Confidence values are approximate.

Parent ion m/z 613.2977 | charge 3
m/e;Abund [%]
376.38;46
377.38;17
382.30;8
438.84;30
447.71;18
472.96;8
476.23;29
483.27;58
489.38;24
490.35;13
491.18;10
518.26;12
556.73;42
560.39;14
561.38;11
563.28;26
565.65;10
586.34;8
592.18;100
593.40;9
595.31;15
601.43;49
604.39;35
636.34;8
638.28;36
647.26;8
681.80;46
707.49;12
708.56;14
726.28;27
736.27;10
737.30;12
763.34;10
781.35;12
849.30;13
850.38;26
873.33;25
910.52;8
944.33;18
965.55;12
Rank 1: [+229.1629]-TYAESIAFYSGEDR
Reliability: high, 99%
PTMs: a TMT 6/10/11-plex tag on the N-terminus | Mass error: -1.1 ppm | Bonds covered: 6 of 13 | Precursor neutral mass: 1836.871 Da | Order not fixed by the main ion series: T1-S5, G11-R14
Assigned peaks: y5 = 563.28, y6 = 726.28, y7 = 873.33, y8 = 944.33, y8++ = 472.96, b5 = 781.35, b7 = 965.55, b7++ = 483.27, b8++ = 556.73, b9++ = 638.28, b10++ = 681.80, b5-H2O = 763.34, y4 or b2-H2O = 476.23

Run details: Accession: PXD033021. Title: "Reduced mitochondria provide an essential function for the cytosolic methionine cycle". In terms of species, the sample is from Paratrimastix pyriformis. Recorded for this sample: material: cells; tmt channels: differential centrifugation subcellular fractions (LOPIT). Digestion: trypsin. Peptides were fragmented with CID and the spectra were recorded on Orbitrap Fusion. Low-resolution MS/MS; allow 0.5 m/z on fragment masses.